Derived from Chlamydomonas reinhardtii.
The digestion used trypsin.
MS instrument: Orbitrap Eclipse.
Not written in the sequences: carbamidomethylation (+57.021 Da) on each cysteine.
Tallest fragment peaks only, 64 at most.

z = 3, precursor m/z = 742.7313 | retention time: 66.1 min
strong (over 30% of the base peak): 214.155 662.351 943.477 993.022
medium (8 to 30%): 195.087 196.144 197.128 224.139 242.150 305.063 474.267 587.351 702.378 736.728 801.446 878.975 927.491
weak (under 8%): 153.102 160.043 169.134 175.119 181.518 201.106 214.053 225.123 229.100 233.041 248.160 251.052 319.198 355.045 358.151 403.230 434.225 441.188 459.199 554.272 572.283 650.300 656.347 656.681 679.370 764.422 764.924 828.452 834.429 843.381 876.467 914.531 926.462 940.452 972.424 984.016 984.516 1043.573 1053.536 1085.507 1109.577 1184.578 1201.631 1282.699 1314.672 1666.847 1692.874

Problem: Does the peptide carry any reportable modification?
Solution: No reportable modification.

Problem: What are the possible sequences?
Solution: QIPMTQGIRPLDLLTDDATK
Posterior probability: 99%

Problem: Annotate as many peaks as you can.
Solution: 201.106 (internal PM-CO), 214.155 (a2), 224.139 (b2-H2O), 225.123 (b2-NH3), 229.100 (internal PM), 242.150 (b2), 248.160 (y2), 319.198 (y3), 434.225 (y4), 650.300 (y6), 662.351 (y18 3+), 679.370 (y12 2+), 736.728 (precursor-H2O 3+), 764.422 (y14 2+), 764.924 (y14 2+ 13C), 828.452 (y15 2+), 876.467 (y8), 878.975 (y16 2+), 984.016 (y18-H2O 2+), 984.516 (y18-NH3 2+), 993.022 (y18 2+), 1201.631 (y11)